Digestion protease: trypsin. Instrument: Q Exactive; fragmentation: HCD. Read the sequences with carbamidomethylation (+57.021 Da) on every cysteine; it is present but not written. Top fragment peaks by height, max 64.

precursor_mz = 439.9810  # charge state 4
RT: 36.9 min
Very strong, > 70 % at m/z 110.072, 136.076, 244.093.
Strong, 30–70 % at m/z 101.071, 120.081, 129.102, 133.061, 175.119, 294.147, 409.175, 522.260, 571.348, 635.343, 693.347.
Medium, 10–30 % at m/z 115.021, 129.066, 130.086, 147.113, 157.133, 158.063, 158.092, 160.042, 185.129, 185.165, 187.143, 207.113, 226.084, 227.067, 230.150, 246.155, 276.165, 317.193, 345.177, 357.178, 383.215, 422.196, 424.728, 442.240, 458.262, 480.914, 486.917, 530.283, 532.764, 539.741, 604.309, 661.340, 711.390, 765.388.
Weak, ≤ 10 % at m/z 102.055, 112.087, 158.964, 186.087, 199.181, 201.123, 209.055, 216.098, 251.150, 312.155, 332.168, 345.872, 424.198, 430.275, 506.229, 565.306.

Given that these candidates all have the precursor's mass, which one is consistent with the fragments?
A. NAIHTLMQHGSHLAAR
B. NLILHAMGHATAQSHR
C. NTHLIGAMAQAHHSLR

Answer: A
Matched b and y ions by option: 10 for A, 2 for B and 3 for C.

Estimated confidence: almost certain
Assigned peaks: 101.071 imm. Q | 110.072 imm. H | 112.087 imm. R-NH3 | 158.092 a2 | 175.119 y1 | 186.087 b2 | 246.155 y2 | 317.193 y3 | 424.728 y8 2+ | 430.275 y4 | 480.914 b13 3+ | 486.917 y13 3+ | 661.340 y12 2+ | 711.390 y7